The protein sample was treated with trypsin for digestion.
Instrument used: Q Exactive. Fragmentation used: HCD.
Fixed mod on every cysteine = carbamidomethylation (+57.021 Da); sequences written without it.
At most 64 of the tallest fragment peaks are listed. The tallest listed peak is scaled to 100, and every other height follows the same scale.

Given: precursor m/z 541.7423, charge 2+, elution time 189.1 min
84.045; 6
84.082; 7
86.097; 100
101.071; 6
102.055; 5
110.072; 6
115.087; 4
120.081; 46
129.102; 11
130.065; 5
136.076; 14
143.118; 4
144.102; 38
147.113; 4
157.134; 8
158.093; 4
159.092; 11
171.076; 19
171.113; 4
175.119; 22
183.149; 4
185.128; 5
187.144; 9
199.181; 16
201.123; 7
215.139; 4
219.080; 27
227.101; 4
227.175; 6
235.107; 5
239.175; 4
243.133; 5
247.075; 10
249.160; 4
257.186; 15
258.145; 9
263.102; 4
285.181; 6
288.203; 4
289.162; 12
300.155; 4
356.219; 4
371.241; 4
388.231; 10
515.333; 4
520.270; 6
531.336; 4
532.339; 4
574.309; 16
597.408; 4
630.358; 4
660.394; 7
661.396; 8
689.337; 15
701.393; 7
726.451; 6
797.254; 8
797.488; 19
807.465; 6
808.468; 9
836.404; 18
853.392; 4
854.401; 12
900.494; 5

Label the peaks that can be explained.
175.119 y1 | 289.162 y3 | 388.231 y4 | 574.309 y5 | 689.337 y6 | 836.404 y7 | 247.075 b2 | 158.093 y1-17 | 219.080 a2 | 120.081 imm. F | 159.092 imm. W

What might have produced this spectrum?
#1 DMFDWVGGR (prob. 99%)

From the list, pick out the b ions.
b2.